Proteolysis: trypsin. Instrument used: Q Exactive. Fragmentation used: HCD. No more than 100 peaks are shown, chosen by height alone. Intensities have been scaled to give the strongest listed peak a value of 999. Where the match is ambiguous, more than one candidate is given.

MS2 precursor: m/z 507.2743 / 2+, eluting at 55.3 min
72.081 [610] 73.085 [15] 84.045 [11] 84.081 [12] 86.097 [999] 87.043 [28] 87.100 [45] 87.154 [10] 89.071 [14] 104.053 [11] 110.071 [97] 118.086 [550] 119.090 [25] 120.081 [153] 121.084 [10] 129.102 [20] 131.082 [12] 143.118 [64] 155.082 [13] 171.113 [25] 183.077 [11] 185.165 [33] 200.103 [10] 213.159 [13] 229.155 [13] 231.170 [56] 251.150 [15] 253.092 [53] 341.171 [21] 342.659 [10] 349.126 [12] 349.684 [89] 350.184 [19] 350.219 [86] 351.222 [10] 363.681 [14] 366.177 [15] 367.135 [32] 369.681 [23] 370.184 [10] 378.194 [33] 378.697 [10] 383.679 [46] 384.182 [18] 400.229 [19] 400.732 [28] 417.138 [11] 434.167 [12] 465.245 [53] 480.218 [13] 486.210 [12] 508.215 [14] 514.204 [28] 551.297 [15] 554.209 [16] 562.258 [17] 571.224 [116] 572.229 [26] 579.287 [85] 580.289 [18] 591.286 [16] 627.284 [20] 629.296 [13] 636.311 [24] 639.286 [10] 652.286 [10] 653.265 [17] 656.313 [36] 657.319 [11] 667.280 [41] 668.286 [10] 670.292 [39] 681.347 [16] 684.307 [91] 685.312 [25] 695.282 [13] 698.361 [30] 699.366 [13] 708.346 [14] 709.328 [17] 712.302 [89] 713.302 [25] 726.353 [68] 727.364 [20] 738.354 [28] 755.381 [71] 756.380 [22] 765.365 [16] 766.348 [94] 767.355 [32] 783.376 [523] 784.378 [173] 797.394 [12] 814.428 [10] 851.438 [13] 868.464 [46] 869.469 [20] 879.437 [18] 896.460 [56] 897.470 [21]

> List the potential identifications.
VIHDNFGIV (confidence 0.99)

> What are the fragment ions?
118.086 y1, 231.170 y2, 213.159 b2, 350.219 b3, 465.245 b4, 579.287 b5, 726.353 b6, 363.681 b6++, 783.376 b7, 896.460 b8, 562.258 b5-NH3, 708.346 b6-H2O, 709.328 b6-NH3, 765.365 b7-H2O, 766.348 b7-NH3, 383.679 b7-NH3++, 879.437 b8-NH3, 185.165 a2, 698.361 a6, 755.381 a7, 868.464 a8, 143.118 int(GI-CO), 171.113 int(GI), 251.150 int(IH), 253.092 int(HD), 366.177 int(IHD), 367.135 int(HDN), 434.167 int(DNFG), 480.218 int(IHDN), 514.204 int(HDNF), 72.081 immonium V, 86.097 immonium L/I, 110.071 immonium H, 120.081 immonium F, 73.085 immonium V M+1, 87.100 immonium L/I M+1, 119.090 y1 M+1, 121.084 immonium F M+1, 351.222 b3 M+1, 384.182 b7-NH3++ M+1, 580.289 b5 M+1, 699.366 a6 M+1, 756.380 a7 M+1, 767.355 b7-NH3 M+1, 784.378 b7 M+1, 869.469 a8 M+1, 897.470 b8 M+1

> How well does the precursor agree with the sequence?
Theory gives m/z 507.2744; the error is then -0.1 ppm.

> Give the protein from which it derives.
Glyceraldehyde-3-phosphate dehydrogenase (GAPDH, P04406), residues 163 to 171.

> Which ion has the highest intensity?
It is immonium L/I at m/z 86.097: the immonium ion of leucine or isoleucine.

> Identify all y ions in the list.
y1 and y2.